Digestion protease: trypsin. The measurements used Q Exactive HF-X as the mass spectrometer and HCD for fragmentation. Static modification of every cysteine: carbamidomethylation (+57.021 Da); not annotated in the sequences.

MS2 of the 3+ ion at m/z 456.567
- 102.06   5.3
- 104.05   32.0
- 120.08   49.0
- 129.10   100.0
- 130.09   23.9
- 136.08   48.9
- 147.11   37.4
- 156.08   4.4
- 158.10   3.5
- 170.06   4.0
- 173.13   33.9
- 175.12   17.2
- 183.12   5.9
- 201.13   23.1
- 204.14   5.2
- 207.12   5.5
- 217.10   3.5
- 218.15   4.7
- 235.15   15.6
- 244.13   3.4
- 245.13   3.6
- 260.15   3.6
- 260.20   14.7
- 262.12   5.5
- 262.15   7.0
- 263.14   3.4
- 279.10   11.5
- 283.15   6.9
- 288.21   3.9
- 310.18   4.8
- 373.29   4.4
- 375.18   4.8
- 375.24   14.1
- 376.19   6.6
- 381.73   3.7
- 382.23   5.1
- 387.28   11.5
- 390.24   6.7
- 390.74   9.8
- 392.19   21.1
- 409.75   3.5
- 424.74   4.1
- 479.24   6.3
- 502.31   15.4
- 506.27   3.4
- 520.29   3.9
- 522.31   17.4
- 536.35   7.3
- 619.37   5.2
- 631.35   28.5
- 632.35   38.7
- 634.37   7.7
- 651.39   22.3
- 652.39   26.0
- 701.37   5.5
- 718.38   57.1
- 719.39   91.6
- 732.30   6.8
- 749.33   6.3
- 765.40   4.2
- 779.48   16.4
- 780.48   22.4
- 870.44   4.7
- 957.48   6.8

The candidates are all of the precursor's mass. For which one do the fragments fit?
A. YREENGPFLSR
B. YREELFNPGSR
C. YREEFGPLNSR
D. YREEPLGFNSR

Pick A, YREENGPFLSR. Matches among the b and y ions: 7 for A, 2 for B, 2 for C and 2 for D.

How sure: 0.99
Peak assignments: imm. F (120.08) | imm. Y (136.08) | y4 (522.31) | y1 (175.12) | y3 (375.24) | y2 (262.15) | b6-NH3 (732.30) | b6 (749.33) | imm. E (102.06) | y5 (619.37) | y5^2 (310.18) | y1-NH3 (158.10)